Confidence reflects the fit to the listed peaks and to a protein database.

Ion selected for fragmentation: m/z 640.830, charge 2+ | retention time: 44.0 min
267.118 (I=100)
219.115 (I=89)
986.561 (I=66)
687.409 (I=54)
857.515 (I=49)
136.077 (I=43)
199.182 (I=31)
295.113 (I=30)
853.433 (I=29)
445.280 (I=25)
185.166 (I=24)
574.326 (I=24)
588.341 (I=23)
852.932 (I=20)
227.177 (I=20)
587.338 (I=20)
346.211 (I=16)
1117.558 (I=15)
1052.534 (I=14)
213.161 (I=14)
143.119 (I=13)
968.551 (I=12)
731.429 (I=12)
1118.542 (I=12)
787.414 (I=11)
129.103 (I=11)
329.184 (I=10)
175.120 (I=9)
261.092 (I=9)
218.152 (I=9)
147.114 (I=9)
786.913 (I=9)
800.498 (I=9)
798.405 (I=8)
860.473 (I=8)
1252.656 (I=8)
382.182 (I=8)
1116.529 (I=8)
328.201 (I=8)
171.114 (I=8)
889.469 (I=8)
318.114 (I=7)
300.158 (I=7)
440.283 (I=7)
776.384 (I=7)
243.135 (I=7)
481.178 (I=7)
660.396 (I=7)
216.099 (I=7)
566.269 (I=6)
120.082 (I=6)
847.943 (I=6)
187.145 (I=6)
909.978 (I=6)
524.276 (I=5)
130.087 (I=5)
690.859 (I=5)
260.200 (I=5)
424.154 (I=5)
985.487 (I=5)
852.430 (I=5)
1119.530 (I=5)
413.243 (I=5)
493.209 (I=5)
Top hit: YMEGILEVQAK
How sure: 0.99
Modifications: none
Elemental formula: C57H93N13O18S
Intensity explained: 58%
Source protein: 26S proteasome regulatory subunit 6A (PSMC3, P17980)
Protein positions: 420-430
Assigned peaks: 129.10 y1-H2O | 130.09 y1-NH3 | 136.08 Imm-Y | 143.12 int. GI-CO | 147.11 y1 | 171.11 int. GI | 199.18 int. IL-CO | 218.15 y2 | 227.18 int. IL | 243.14 int. LE | 261.09 int. ME | 267.12 a2 | 295.11 b2 | 300.16 int. EGI | 318.11 int. MEG | 328.20 y3-H2O | 329.18 y3-NH3 | 346.21 y3 | 413.24 int. EGIL | 424.15 b3 | 445.28 y4 | 481.18 b4 | 574.33 y5 | 687.41 y6 | 800.50 y7 | 857.52 y8 | 968.55 y9-H2O | 986.56 y9

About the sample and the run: Species sampled: Homo sapiens. Fragmentation technique: HCD.